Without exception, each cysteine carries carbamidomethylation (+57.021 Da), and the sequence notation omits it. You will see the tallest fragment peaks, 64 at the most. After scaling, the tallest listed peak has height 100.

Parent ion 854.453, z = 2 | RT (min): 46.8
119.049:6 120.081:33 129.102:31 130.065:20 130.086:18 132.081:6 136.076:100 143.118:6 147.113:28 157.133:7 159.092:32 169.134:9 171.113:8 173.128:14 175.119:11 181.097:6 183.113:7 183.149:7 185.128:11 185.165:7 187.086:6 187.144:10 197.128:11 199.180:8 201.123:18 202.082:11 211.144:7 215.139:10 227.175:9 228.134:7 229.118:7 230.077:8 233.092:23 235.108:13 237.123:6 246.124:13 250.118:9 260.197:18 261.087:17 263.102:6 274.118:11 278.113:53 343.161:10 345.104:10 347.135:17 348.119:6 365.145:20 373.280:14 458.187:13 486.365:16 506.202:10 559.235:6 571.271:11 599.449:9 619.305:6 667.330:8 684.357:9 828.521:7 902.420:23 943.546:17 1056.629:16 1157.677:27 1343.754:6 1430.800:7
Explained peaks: 147.113: y1; 260.197: y2; 373.280: y3; 486.365: y4; 599.449: y5; 828.521: y7; 943.546: y8; 1056.629: y9; 1157.677: y10; 1343.754: y11; 1430.800: y12; 278.113: b2; 365.145: b3; 129.102: y1-H2O; 130.086: y1-NH3; 261.087: b2-NH3; 347.135: b3-H2O; 348.119: b3-NH3; 250.118: a2; 187.144: internal TL-CO; 197.128: internal TL-H2O; 199.180: internal IL-CO; 201.123: internal LD-CO; 202.082: internal NS; 215.139: internal TL; 227.175: internal IL; 229.118: internal LD; 230.077: internal DN; 246.124: internal SW-CO; 274.118: internal SW; 343.161: internal LDN; 345.104: internal DND; 458.187: internal LDND; 136.076: imm. Y; 159.092: imm. W
Suggested sequence: YNSWTLDNDILLIK
Match probability: 99%
Molecular formula: C79H122N18O24
Calculated mass: 1706.8879 Da
Share of listed intensity explained: 67%
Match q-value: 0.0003
Residues the ladder does not order: Y1-N2, N8-D9

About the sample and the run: Protease for the digest: trypsin. The peptide ions were fragmented by HCD; the mass spectrometer was Q Exactive.